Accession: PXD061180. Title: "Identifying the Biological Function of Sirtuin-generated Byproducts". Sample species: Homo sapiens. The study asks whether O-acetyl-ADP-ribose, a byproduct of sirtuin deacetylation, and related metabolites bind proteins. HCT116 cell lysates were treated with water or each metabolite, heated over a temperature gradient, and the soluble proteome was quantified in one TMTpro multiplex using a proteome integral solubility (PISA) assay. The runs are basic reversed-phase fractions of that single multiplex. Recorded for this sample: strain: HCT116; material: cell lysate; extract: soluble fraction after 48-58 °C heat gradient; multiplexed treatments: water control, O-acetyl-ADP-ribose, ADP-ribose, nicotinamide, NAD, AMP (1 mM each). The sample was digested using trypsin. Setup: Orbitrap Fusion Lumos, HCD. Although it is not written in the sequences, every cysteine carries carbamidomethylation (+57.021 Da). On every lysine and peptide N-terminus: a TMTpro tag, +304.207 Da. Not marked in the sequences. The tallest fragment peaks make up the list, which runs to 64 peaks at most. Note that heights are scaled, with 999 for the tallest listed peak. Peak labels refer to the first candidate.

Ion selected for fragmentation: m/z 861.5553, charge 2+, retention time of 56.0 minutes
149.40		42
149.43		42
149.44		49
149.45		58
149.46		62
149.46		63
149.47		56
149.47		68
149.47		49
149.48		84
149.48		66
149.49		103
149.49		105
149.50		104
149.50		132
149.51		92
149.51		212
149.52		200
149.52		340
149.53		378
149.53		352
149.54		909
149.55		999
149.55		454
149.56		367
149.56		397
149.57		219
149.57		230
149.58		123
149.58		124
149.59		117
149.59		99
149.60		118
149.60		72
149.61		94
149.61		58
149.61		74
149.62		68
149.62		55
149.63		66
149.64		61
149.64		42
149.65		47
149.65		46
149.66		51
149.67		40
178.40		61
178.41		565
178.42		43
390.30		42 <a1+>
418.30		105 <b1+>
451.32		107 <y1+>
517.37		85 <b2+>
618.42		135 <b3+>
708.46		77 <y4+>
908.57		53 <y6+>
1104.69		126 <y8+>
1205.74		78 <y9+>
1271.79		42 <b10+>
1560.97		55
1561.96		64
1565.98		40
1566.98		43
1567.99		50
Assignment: LVTPVTVSAVK
ID confidence: 0.75
Next best: none in contention